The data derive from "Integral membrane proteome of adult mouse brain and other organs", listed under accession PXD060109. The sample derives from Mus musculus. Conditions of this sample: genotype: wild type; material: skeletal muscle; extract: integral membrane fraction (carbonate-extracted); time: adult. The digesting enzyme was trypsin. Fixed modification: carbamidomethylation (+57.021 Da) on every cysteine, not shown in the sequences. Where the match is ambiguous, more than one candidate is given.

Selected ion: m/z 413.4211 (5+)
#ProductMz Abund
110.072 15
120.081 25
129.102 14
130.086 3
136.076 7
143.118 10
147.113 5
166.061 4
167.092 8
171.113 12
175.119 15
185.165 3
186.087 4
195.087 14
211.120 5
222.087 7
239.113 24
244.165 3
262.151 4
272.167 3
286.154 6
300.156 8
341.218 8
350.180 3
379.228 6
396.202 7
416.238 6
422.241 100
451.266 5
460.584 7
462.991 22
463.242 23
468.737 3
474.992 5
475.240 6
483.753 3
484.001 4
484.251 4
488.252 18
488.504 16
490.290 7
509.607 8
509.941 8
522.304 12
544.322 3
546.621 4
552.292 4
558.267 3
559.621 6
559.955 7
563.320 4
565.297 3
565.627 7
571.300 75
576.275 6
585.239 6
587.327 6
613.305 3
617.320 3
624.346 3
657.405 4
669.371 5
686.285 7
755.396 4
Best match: ITHGQFDERYVLSSRVR
Confidence: confident, 98%
Modified residues: none
Precursor mass error: -0.8 ppm
Bonds covered: 8 of 16
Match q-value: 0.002
Source protein: Creatine kinase S-type, mitochondrial (Ckmt2, Q6P8J7)
Location: 150-166
Protein's organism: Mus musculus
Precursor neutral mass: 2062.069 Da
Marked peaks:
  422.241 y(10)^3
  571.300 y(14)^3
  120.081 immonium F
  239.113 int(TH)
  110.072 immonium H
  175.119 y(1)
  195.087 int(HG)
  509.941 y(12)^3 13C
  167.092 int(HG-CO)
  509.607 y(12)^3
  136.076 immonium Y
  490.290 y(8)^2
  460.584 y(11)^3
  379.228 y(9)^3
  587.327 y(5)-NH3
  211.120 int(TH-CO)
  186.087 int(GQ)
  552.292 y(13)^3
  755.396 y(12)-NH3^2
  624.346 y(10)-NH3^2